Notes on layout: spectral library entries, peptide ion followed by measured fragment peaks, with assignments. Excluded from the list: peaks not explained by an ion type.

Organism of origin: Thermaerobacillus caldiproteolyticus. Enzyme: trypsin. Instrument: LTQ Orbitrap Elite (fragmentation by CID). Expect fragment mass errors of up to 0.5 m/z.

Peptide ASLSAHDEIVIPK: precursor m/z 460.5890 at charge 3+
(611.6 100) [y11^2+]
(554.9 34) [y10^2+]
(655.0 15) [y12^2+]
(511.3 7) [y9^2+]
(602.5 5) [y11-H2O^2+]
(159.1 5) [b2]
(254.1 5) [b3-H2O]
(646.1 3) [y12-H2O^2+]
Assignment confidence: very strong

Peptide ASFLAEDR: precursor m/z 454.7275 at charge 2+
(490.2 100) [y4]
(419.2 80) [y3 or b4]
(445.7 42) [prec-H2O^2+]
(603.3 40) [y5]
(375.7 39) [y6^2+]
(750.4 27) [y6]
(288.1 20) [b3-H2O]
(391.2 16) [a4]
(491.2 15) [y4 M+1]
(306.0 13) [b3]
(604.3 7) [y5 M+1]
(751.5 6) [y6 M+1]
(290.1 6) [y2]
(619.3 4) [b6]
(159.0 4) [b2]
Assignment confidence: very strong